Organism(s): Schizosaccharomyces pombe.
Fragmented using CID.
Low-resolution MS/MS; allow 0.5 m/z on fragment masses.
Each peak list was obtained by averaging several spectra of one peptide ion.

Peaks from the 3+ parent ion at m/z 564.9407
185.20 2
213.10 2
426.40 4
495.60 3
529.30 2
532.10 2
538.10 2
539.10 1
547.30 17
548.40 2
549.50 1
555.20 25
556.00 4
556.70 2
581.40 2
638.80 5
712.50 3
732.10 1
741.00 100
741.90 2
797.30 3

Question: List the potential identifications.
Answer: VIGFDSVDDESKPER - very high, 99%

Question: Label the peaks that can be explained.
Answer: 741.00 (y13(2+)) | 638.80 (y11(2+)) | 426.40 (y11(3+)) | 797.30 (y14(2+)) | 712.50 (y12(2+)) | 185.20 (a2) | 213.10 (b2) | 529.30 (y4)